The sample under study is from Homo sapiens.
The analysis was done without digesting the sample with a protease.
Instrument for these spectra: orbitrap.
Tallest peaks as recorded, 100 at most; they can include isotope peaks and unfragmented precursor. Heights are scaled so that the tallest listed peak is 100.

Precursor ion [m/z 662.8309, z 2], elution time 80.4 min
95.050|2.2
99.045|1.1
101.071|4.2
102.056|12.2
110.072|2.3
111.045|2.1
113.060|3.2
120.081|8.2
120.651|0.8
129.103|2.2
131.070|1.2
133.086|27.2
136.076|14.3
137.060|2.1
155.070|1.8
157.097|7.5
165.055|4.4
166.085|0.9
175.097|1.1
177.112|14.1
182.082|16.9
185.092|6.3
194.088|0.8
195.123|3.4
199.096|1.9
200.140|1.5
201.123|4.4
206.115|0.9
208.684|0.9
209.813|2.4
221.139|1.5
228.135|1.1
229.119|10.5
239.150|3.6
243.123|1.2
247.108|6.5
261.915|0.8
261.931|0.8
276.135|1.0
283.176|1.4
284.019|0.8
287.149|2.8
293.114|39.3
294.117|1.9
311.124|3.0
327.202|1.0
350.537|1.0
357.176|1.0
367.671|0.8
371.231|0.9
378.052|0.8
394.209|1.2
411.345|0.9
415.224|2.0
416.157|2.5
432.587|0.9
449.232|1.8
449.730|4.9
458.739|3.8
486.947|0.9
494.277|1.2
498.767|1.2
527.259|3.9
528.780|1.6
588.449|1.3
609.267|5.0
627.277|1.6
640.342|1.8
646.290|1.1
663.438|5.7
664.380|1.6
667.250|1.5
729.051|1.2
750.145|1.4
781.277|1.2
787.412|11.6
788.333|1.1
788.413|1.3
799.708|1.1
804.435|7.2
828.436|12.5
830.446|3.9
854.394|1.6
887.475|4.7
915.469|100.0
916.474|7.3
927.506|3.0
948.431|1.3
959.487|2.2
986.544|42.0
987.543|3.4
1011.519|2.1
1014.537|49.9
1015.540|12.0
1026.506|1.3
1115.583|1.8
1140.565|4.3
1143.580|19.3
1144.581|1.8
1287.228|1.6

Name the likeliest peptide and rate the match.
1) SPEGRLFQVEY [high]

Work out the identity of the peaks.
182.082 → y1
311.124 → y2
1011.519 → y8
1140.565 → y9
185.092 → b2
527.259 → b5
640.342 → b6
787.412 → b7
394.209 → b7++
915.469 → b8
1014.537 → b9
1143.580 → b10
293.114 → y2-H2O
449.232 → b8-H2O++
498.767 → b9-H2O++
157.097 → a2
887.475 → a8
986.544 → a9
1115.583 → a10
200.140 → int(QV-CO)
201.123 → int(VE-CO)
228.135 → int(QV)
229.119 → int(VE)
276.135 → int(FQ)
357.176 → int(QVE)
101.071 → imm(Q)
102.056 → imm(E)
120.081 → imm(F)
136.076 → imm(Y)
294.117 → y2-H2O 13C
788.413 → b7 13C
916.474 → b8 13C
987.543 → a9 13C
1015.540 → b9 13C
1144.581 → b10 13C

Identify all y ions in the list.
y1, y2, y8 and y9.

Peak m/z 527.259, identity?
At m/z 527.259 the ion is b5, which denotes the first 5 residues (SPEGR), charge 1+.

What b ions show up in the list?
b2, b5, b6, b7, b8, b9 and b10.

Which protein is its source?
Proteasome subunit alpha type-5 (PSMA5, P28066), residues 16 to 26.